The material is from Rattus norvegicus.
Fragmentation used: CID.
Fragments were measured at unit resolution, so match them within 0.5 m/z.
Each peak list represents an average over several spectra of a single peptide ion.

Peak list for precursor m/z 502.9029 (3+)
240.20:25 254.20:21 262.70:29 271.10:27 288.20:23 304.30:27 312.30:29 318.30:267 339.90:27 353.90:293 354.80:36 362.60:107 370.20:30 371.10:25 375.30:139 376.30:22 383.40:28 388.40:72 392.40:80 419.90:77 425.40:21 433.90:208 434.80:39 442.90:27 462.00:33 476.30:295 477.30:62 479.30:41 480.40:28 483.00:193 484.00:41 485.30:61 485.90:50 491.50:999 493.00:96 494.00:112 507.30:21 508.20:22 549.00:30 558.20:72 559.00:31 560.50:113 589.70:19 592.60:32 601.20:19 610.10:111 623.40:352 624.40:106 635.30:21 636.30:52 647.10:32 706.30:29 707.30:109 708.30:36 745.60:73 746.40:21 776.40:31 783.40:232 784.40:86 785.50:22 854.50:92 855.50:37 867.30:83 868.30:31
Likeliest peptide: QC[Carbamidomethyl]VHQAC[Carbamidomethyl]FTSLR (firm)
Theoretical neutral mass: 1505.6868 Da
Cleavages seen: 9 of 11
Ions assigned: y2 at 288.20, b6-H2O++ at 353.90, b6++ at 362.60, b3-H2O at 370.20, y3 at 375.30, y3 isotope at 376.30, y6++ at 392.40, b7-H2O++ at 433.90, y4 at 476.30, y4 isotope at 477.30, y8-H2O++ at 483.00, y8++ at 491.50, y9++ at 560.50, y10++ at 610.10, y5 at 623.40, y5 isotope at 624.40, b5-H2O at 635.30, b5-NH3 at 636.30, b6-NH3 at 707.30, b6-NH3 isotope at 708.30, y6 at 783.40, y6 isotope at 784.40, y7 at 854.50, y7 isotope at 855.50